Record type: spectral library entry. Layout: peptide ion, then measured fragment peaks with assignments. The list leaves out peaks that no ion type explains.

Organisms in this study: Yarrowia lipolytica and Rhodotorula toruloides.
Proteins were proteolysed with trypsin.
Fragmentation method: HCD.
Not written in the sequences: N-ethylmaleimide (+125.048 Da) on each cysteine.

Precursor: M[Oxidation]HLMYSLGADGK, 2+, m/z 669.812
  129.102 315 "y_1-H2O"
  147.112 255 "y_1"
  204.134 409 "y_2"
  221.102 582 "b_2-CH4SO"
  242.150 251 "int(LGA)"
  285.101 744 "b_2"
  319.161 273 "y_3"
  329.183 184 "int(SLGA)"
  334.185 249 "b_3-CH4SO"
  398.185 671 "b_3"
  447.219 295 "y_5"
  637.811 501 "precursor-CH4SO++"
  647.338 311 "y_7"
  661.299 199 "precursor-NH3++"
  810.398 574 "y_8"
  941.443 928 "y_9"
  1020.471 494 "b_9"
  1054.521 999 "y_10"
Estimated confidence: very high, 99%

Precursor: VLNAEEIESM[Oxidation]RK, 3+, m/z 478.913
  129.101 34 "y_1-H2O"
  147.112 49 "y_1"
  158.091 83 "int(NA-CO)"
  185.164 469 "a_2"
  186.086 67 "int(NA)"
  213.159 137 "b_2"
  228.133 59 "int(LN)"
  315.129 55 "int(NAE)"
  327.201 40 "b_3"
  390.208 26 "y_6++"
  444.170 57 "int(NAEE)"
  454.732 31 "y_7++"
  510.245 56 "y_8-H2O++"
  519.250 123 "y_8++"
  537.279 73 "y_4"
  554.768 251 "y_9++"
  579.790 200 "y_10-CH4SO++"
  602.321 39 "y_5-CH4SO"
  602.788 34 "y_10-H2O++"
  603.277 133 "y_10-NH3++"
  611.790 999 "y_10++"
  636.332 107 "y_11-CH4SO++"
  659.817 48 "y_11-NH3++"
  666.324 137 "y_5"
  668.332 536 "y_11++"
  715.405 36 "y_6-CH4SO"
  779.407 102 "y_6"
  844.449 45 "y_7-CH4SO"
  908.449 106 "y_7"
  973.495 56 "y_8-CH4SO"
  1037.493 93 "y_8"
  1108.526 41 "y_9"
Estimated confidence: very high, 99%